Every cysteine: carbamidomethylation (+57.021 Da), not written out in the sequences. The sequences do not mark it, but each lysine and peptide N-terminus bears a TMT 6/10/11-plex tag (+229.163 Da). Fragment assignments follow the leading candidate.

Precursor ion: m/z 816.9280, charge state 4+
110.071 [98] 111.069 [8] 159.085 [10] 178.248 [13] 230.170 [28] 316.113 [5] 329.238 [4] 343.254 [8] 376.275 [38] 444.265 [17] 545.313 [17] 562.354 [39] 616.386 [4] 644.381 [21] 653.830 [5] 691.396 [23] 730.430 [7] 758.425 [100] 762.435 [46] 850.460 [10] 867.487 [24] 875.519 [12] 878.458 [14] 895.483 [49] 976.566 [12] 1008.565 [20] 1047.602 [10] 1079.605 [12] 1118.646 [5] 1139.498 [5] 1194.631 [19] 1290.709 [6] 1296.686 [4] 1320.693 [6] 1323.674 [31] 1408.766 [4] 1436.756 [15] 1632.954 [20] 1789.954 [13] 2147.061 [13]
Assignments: 376.275 = y1 +K, 562.354 = y2 +W, 691.396 = y3 +E, 762.435 = y4 +A, 875.519 = y5 +I, 976.566 = y6 +T, 1047.602 = y7 +A, 1118.646 = y8 +A, 1320.693 = y10 +SD, 329.238 = b1 +V, 444.265 = b2 +D, 545.313 = b3 +T, 644.381 = b4 +V, 758.425 = b5 +N, 895.483 = b6 +H, 1008.565 = b7 +L, 1079.605 = b8 +A, 1194.631 = b9 +D, 1323.674 = b10 +E, 1436.756 = b11 +L, 2147.061 = b18, 878.458 = b6-17, 653.830 = b10-17^2, 616.386 = a4, 730.430 = a5, 867.487 = a6, 1408.766 = a11, 316.113 = internal ADE, 110.071 = imm. H, 230.170 = tag ion
Sequence: VDTVNHLADELINSGHSDAATIAEWK
Estimated confidence: 99%
Next best: nothing close
PTMs: only the fixed ones | Chemical formula: C137[13C]8H228N36[15N]2O47 | Calculated monoisotopic mass: 3263.6828 Da | Matched intensity: 88% | Cleavages seen: 20 of 25 | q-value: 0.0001 | Order not fixed by the main ion series: I12-H16, S17-D18

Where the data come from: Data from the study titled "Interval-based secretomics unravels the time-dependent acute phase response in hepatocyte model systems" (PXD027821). Material from Homo sapiens was analysed. The sample: material: secretome (cell culture supernatant). Digestion was done with trypsin. These spectra were measured on Q Exactive.